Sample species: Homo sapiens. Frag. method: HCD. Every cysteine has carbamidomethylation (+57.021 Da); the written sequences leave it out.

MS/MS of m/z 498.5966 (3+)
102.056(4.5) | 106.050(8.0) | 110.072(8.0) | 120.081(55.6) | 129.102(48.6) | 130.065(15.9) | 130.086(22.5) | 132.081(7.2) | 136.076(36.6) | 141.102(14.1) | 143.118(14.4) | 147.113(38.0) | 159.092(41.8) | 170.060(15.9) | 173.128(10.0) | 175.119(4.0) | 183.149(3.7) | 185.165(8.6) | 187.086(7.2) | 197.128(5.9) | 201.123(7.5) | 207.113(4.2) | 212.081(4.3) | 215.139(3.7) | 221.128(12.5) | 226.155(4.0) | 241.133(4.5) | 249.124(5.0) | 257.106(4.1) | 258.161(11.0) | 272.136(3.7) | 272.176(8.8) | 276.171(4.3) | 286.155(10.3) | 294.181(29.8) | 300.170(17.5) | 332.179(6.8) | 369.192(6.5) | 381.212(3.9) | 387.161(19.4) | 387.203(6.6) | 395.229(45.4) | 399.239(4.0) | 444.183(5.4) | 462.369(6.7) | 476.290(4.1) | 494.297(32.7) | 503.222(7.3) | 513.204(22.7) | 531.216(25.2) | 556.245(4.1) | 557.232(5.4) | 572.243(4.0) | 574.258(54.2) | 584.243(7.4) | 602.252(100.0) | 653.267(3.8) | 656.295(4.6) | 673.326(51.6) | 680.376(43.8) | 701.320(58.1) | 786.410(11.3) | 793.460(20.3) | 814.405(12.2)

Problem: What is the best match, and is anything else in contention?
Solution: RDDGSAVIWVTFK
P(correct): 0.99

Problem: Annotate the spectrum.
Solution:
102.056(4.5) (?) | 106.050(8.0) (?) | 110.072(8.0) (?) | 120.081(55.6) (imm F) | 129.102(48.6) (y1-H2O) | 130.065(15.9) (?) | 130.086(22.5) (y1-NH3) | 132.081(7.2) (?) | 136.076(36.6) (?) | 141.102(14.1) (?) | 143.118(14.4) (?) | 147.113(38.0) (y1) | 159.092(41.8) (imm W) | 170.060(15.9) (?) | 173.128(10.0) (int(VT-CO)) | 175.119(4.0) (?) | 183.149(3.7) (?) | 185.165(8.6) (?) | 187.086(7.2) (?) | 197.128(5.9) (?) | 201.123(7.5) (int(VT)) | 207.113(4.2) (?) | 212.081(4.3) (?) | 215.139(3.7) (?) | 221.128(12.5) (int(TF-CO)) | 226.155(4.0) (?) | 241.133(4.5) (?) | 249.124(5.0) (int(TF)) | 257.106(4.1) (b5-H2O²⁺) | 258.161(11.0) (int(WV-CO)) | 272.136(3.7) (b2) | 272.176(8.8) (int(IW-CO)) | 276.171(4.3) (y2-H2O) | 286.155(10.3) (int(WV)) | 294.181(29.8) (y2) | 300.170(17.5) (int(IW)) | 332.179(6.8) (y5-NH3²⁺) | 369.192(6.5) (int(WVT-H2O)) | 381.212(3.9) (?) | 387.161(19.4) (b3) | 387.203(6.6) (int(WVT)) | 395.229(45.4) (y3) | 399.239(4.0) (int(VIW)) | 444.183(5.4) (b4) | 462.369(6.7) (?) | 476.290(4.1) (y4-H2O) | 494.297(32.7) (y4) | 503.222(7.3) (a5) | 513.204(22.7) (b5-H2O) | 531.216(25.2) (b5) | 556.245(4.1) (?) | 557.232(5.4) (?) | 572.243(4.0) (?) | 574.258(54.2) (a6) | 584.243(7.4) (b6-H2O) | 602.252(100.0) (b6) | 653.267(3.8) (?) | 656.295(4.6) (?) | 673.326(51.6) (a7) | 680.376(43.8) (y5) | 701.320(58.1) (b7) | 786.410(11.3) (a8) | 793.460(20.3) (y6) | 814.405(12.2) (b8)

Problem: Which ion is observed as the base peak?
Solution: What appears at m/z 602.252 is b6, namely the first 6 residues (RDDGSA), charge 1+.

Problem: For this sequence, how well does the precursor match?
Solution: The expected m/z is 498.5964, making the error +0.4 ppm.

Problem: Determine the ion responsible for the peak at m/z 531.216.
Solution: Peak m/z 531.216 -> b5: the first 5 residues (RDDGS), charge 1+.

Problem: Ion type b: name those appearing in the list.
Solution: b2, b3, b4, b5, b6, b7 and b8.